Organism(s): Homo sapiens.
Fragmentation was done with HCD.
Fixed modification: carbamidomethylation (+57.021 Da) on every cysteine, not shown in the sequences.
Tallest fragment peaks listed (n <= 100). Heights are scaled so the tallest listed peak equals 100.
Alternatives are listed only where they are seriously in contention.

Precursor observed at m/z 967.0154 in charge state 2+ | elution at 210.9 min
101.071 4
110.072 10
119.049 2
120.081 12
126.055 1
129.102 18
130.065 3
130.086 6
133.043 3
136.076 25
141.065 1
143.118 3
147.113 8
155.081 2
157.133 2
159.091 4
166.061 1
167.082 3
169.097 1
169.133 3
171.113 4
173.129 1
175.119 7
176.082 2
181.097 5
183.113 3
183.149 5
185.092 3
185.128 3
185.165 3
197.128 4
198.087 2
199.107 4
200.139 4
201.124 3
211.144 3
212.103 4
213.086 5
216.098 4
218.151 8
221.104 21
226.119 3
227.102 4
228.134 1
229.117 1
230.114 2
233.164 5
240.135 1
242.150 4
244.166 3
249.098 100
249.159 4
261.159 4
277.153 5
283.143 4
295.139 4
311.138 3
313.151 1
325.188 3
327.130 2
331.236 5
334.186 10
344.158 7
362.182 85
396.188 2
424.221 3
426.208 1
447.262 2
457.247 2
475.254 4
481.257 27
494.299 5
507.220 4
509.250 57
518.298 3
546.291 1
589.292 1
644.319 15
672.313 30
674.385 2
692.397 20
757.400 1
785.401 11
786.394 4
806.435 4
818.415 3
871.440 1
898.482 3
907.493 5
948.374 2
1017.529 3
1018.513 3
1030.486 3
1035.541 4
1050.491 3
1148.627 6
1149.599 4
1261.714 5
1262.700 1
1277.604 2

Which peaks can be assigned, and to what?
147.113: y1+, 218.151: y2+, 331.236: y3+, 494.299: y4+, 692.397: y6+, 806.435: y7+, 907.493: y8+, 1035.541: y9+, 1148.627: y10+, 1261.714: y11+, 249.098: b2+, 362.182: b3+, 509.250: b4+, 672.313: b5+, 785.401: b6+, 898.482: b7+, 129.102: y1-H2O+, 130.086: y1-NH3+, 200.139: y2-H2O+, 201.124: y2-NH3+, 674.385: y6-H2O+, 1017.529: y9-H2O+, 1018.513: y9-NH3+, 221.104: a2+, 334.186: a3+, 481.257: a4+, 644.319: a5+, 757.400: a6+, 157.133: internal LA-CO, 171.113: internal PT-CO, 181.097: internal PT-H2O, 185.128: internal LA, 198.087: internal TN-H2O, 199.107: internal PT, 212.103: internal NP, 216.098: internal TN, 230.114: internal QT, 233.164: internal LF-CO, 242.150: internal LQ, 249.159: internal YL-CO, 261.159: internal LF, 277.153: internal YL, 283.143: internal FY-CO, 295.139: internal TNP-H2O, 311.138: internal FY, 313.151: internal TNP, 344.158: internal QTN, 424.221: internal LFY, 475.254: internal PTYL, 518.298: internal YLLQ, 546.291: internal PTYLA, 101.071: Q immonium, 110.072: H immonium, 120.081: F immonium, 136.076: Y immonium

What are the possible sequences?
(pyro)-QHLFYLLQTNPTYLAK 0.99